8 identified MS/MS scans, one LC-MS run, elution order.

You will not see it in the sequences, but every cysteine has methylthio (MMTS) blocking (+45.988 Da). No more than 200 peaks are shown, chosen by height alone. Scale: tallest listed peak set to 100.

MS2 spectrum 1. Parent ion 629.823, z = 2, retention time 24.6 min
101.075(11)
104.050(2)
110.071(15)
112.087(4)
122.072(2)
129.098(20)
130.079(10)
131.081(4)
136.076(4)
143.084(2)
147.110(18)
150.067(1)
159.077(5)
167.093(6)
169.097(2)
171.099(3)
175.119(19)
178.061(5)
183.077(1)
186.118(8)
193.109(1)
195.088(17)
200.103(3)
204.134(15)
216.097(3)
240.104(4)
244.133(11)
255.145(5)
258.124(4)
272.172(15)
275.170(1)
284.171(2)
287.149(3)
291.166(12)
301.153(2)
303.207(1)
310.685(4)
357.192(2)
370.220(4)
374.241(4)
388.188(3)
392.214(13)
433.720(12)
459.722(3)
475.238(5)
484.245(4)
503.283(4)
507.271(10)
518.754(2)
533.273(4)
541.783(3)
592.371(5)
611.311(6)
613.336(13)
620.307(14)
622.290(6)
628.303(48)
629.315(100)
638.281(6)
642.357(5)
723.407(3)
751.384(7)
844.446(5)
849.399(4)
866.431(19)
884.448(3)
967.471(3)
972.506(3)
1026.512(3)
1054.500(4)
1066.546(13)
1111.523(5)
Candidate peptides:
- SAQQNQVEAGVK	0.90
Mods: none | Intensity explained: 8% | Cleavages seen: 7 of 11 | Protein match: Haloacid dehalogenase-like hydrolase domain-containing 5 (HDHD5, A0A8V0YEP4) | Residues: 334-345
Marked peaks: 147.110: y1+; 159.077: b2+; 303.207: y3+; 357.192: y7-NH3++; 374.241: y4+; 503.283: y5+; 541.783: y10-H2O++; 844.446: y8+; 972.506: y9+
Likely interfering peptide: RNVHLMDTSGK (2+), giving 204.134: y2+; 291.166: y3+; 370.220: b3+; 392.214: y4+; 638.281: y6+; 866.431: b7+

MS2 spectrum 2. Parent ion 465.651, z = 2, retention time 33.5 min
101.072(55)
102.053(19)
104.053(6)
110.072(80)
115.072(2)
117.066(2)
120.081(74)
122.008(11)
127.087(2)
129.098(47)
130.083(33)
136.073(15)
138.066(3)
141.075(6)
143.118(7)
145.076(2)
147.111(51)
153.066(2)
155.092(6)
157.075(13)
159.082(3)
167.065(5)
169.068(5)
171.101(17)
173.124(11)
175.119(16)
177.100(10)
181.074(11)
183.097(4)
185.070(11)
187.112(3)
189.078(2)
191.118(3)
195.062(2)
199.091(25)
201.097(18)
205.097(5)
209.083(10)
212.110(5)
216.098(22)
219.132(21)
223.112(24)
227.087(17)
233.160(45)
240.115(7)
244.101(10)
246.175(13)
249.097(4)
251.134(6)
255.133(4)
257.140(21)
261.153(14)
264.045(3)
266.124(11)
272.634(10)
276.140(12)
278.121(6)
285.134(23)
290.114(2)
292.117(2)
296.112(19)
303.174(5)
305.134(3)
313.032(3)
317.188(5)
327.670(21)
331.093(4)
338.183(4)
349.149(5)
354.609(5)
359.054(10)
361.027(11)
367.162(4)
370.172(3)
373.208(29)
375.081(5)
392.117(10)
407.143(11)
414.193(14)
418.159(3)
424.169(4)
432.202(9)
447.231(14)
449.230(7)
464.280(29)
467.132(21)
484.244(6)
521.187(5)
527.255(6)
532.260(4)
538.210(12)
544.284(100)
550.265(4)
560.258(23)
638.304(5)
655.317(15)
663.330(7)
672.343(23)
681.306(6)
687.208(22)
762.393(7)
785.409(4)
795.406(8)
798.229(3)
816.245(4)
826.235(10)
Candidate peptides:
- NECNQCK	0.90
Mods: only the fixed ones | Intensity explained: 16% | Cleavages seen: 6 of 6 | Protein match: RNA-binding protein FUS (Q6J4Y8) | Residues: 408-414
Marked peaks: 101.072: immonium Q; 102.053: immonium E; 147.111: y1+; 216.098: a2+; 296.112: y2+; 375.081: b3-H2O+; 407.143: y3-NH3+; 424.169: y3+; 521.187: y4-NH3+; 538.210: y4+; 687.208: y5+; 798.229: y6-H2O+; 816.245: y6+

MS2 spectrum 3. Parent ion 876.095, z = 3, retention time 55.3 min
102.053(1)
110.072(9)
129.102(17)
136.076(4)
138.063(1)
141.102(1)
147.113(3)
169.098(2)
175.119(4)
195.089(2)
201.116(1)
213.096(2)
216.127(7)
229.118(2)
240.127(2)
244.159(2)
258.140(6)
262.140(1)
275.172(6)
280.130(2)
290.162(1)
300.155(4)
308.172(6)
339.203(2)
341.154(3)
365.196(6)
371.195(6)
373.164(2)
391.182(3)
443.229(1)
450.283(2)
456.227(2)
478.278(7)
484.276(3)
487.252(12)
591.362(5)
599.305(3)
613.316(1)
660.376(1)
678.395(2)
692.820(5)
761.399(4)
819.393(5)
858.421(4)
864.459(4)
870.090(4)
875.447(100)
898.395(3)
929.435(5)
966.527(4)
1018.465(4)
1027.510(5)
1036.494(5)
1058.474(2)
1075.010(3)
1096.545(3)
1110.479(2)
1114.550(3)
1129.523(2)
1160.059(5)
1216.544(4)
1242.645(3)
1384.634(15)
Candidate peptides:
- LGHGLLSGEYSKPASAEGEQQPDQK	0.99
Mods: none | Intensity explained: 45% | Cleavages seen: 16 of 24 | Protein match: Ubiquitin carboxyl-terminal hydrolase (USP5, A0A8V0ZUX9) | Residues: 379-403
Marked peaks: 110.072: immonium H; 129.102: y1-H2O+; 136.076: immonium Y; 141.102: internal-PA-CO; 147.113: y1+; 169.098: internal-PA; 195.089: internal-GH; 275.172: y2+; 290.162: b3-H2O+; 308.172: b3+; 365.196: b4+; 450.283: a5+; 478.278: b5+; 487.252: y4+; 591.362: b6+; 613.316: b12-NH3++; 678.395: b7+; 692.820: y13++; 819.393: y23+++; 864.459: b9+; 870.090: precursor-H2O+++; 929.435: y8+; 1018.465: y19++; 1058.474: y9+; 1075.010: y20++; 1096.545: b11-H2O+; 1114.550: b11+; 1129.523: y10+; 1160.059: y22++; 1216.544: y11+; 1242.645: b12+; 1384.634: y13+

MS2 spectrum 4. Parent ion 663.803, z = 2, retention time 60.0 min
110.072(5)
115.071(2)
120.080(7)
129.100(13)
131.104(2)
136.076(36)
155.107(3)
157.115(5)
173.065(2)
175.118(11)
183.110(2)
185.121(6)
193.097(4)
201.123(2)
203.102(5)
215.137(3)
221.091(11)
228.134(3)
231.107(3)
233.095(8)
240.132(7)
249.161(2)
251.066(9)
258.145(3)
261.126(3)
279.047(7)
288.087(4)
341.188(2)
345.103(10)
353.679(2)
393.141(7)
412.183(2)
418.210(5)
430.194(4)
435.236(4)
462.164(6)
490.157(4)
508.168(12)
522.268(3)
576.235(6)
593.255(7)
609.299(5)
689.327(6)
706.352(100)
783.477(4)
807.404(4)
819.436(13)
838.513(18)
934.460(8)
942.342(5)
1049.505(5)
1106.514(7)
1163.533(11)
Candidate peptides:
- YGGDDIPSSPYR	0.99
Mods: none | Intensity explained: 61% | Cleavages seen: 9 of 11 | Protein match: Filamin B (FLNB, A0A1D5NYG3) | Residues: 1643-1654
Marked peaks: 136.076: immonium Y; 175.118: y1+; 193.097: a2+; 221.091: b2+; 345.103: internal-GGDD; 353.679: y6++; 393.141: b4+; 418.210: y3-NH3+; 435.236: y3+; 490.157: b5-H2O+; 508.168: b5+; 522.268: y4+; 609.299: y5+; 689.327: y6-NH3+; 706.352: y6+; 819.436: y7+; 934.460: y8+; 1106.514: y10+; 1163.533: y11+

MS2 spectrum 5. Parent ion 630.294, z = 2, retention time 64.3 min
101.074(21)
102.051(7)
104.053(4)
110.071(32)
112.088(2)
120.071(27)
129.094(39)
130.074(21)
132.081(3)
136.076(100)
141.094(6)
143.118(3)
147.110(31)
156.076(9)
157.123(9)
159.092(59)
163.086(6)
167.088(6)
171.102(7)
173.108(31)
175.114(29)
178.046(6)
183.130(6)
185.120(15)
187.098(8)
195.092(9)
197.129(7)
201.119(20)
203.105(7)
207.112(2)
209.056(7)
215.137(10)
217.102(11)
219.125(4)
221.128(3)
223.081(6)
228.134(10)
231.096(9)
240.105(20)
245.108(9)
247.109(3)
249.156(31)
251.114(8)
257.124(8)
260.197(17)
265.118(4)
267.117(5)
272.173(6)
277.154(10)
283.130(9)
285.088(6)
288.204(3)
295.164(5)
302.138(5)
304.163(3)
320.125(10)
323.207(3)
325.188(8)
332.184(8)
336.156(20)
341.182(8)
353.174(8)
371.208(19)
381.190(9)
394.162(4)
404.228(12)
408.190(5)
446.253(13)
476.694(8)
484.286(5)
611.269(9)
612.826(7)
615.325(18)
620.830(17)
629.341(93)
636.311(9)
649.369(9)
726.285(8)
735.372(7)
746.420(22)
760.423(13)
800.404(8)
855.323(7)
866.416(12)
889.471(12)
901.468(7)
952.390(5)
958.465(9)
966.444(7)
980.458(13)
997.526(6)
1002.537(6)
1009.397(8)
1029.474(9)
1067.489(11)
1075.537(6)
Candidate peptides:
- TEYMVGSYGPR	0.90
Mods: none | Intensity explained: 14% | Cleavages seen: 5 of 10
Marked peaks: 104.053: immonium M; 112.088: immonium R-NH3; 136.076: immonium Y; 203.105: a2+; 231.096: b2+; 272.173: y2+; 394.162: b3+; 636.311: y6+; 735.372: y7+; 866.416: y8+; 1029.474: y9+

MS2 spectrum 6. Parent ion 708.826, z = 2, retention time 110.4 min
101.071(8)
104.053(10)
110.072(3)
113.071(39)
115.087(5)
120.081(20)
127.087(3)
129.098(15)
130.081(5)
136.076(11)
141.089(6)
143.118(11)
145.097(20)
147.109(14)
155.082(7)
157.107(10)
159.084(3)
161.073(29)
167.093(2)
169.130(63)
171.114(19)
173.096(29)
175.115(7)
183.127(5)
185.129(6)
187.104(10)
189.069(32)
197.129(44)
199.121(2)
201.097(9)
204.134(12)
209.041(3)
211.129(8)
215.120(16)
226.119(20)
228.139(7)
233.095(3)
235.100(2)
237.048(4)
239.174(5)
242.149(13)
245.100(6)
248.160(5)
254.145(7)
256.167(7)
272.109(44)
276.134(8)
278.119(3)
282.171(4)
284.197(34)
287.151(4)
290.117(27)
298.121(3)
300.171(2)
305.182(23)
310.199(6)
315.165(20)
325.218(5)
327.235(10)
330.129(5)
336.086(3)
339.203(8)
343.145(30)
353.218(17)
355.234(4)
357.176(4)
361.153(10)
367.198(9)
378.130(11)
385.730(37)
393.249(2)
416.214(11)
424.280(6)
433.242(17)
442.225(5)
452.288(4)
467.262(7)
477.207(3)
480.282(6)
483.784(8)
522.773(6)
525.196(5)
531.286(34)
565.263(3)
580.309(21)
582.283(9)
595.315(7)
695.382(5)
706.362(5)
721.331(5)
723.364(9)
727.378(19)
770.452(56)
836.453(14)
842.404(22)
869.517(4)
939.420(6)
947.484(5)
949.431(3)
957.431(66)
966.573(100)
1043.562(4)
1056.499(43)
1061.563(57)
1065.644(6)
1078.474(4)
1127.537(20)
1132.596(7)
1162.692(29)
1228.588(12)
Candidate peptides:
- GMTAVDDFFQGTK	0.99
Mods: none | Intensity explained: 32% | Cleavages seen: 10 of 12
Marked peaks: 101.071: immonium Q; 104.053: immonium M; 120.081: immonium F; 161.073: a2+; 189.069: b2+; 248.160: y2+; 272.109: b3-H2O+; 290.117: b3+; 305.182: y3+; 330.129: internal-VDD; 343.145: b4-H2O+; 361.153: b4+; 378.130: internal-DDF; 416.214: y4-NH3+; 433.242: y4+; 525.196: internal-DDFF; 580.309: y5+; 727.378: y6+; 842.404: y7+; 939.420: y8-H2O+; 957.431: y8+; 1056.499: y9+; 1127.537: y10+; 1228.588: y11+
Likely interfering peptide: LGLAPQIQDLYGK (2+), giving 171.114: b2+; 204.134: y2+; 284.197: b3+; 355.234: b4+; 367.198: y3+; 452.288: b5+; 480.282: y4+; 723.364: y6+; 836.453: y7+; 1061.563: y9+; 1132.596: y10+

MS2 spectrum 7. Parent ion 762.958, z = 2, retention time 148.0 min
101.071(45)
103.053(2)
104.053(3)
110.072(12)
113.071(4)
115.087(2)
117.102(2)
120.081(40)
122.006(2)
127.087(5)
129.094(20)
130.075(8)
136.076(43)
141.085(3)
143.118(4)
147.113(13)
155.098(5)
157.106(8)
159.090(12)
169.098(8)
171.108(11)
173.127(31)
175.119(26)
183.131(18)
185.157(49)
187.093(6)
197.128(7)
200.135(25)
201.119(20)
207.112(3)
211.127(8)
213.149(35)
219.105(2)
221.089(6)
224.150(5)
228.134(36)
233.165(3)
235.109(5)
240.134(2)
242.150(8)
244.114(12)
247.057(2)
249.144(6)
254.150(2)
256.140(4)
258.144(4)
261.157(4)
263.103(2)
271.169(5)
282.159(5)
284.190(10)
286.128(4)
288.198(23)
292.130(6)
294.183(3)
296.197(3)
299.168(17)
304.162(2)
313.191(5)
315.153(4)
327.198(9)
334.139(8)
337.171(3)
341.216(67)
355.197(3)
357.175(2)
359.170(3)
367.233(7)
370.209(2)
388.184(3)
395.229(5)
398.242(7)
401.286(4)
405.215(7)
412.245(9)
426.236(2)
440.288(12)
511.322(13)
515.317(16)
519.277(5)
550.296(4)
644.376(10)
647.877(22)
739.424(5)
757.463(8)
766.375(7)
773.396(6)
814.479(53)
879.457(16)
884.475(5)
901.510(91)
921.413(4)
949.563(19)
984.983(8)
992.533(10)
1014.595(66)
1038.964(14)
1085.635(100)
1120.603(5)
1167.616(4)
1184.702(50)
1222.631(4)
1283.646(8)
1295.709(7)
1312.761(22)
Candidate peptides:
- IVQVALSGLENILR	0.99
Mods: none | Intensity explained: 48% | Cleavages seen: 11 of 13 | Protein match: Importin subunit alpha-5 (KPNA1, Q5ZML1) | Residues: 439-452
Marked peaks: 101.071: immonium Q; 175.119: y1+; 228.134: internal-VQ; 240.134: internal-LSG-H2O; 258.144: internal-LSG; 288.198: y2+; 341.216: b3+; 357.175: internal-LEN; 398.242: internal-VQVA; 401.286: y3+; 440.288: b4+; 511.322: b5+; 644.376: y5+; 647.877: y12-H2O++; 757.463: y6+; 814.479: y7+; 884.475: y8-NH3+; 901.510: y8+; 1014.595: y9+; 1085.635: y10+; 1184.702: y11+; 1312.761: y12+

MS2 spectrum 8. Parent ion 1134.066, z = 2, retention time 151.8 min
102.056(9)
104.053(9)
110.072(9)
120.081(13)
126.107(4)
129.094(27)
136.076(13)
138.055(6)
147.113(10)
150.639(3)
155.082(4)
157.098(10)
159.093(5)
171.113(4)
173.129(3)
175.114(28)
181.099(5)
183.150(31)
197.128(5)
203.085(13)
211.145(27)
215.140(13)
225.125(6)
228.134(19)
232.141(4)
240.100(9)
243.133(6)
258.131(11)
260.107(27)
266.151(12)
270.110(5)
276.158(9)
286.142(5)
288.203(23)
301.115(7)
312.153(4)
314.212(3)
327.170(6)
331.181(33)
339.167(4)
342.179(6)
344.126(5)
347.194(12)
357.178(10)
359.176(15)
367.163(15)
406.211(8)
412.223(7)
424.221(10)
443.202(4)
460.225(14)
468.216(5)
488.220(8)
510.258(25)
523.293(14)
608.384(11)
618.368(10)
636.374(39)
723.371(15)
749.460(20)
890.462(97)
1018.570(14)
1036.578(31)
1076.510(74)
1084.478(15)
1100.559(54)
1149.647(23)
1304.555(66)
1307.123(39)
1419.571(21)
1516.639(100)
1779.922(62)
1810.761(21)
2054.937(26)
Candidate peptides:
- MAGVEPGPDTYLSLLNVYAEK	0.99
Mods: none | Intensity explained: 37% | Cleavages seen: 11 of 20 | Protein match: Leucine rich pentatricopeptide repeat containing (LRPPRC, A0A8V0ZKH6) | Residues: 290-310
Marked peaks: 102.056: immonium E; 104.053: immonium M; 136.076: immonium Y; 147.113: y1+; 203.085: b2+; 228.134: internal-AGV; 260.107: b3+; 270.110: internal-GPD; 276.158: y2+; 286.142: internal-GVE; 331.181: a4+; 347.194: y3+; 357.178: internal-AGVE; 359.176: b4+; 367.163: internal-PGPD; 460.225: a5+; 488.220: b5+; 510.258: y4+; 723.371: y6+; 890.462: y16++; 1018.570: y9-H2O+; 1036.578: y9+; 1149.647: y10+; 1779.922: y16+

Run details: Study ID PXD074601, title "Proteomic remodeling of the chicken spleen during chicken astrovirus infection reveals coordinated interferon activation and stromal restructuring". Sampled organism(s): Gallus gallus. Recorded for this sample: strain: specific-pathogen-free White Leghorn; material: spleen; time: 4 days post-infection. Enzyme: trypsin. The data come from Q Exactive.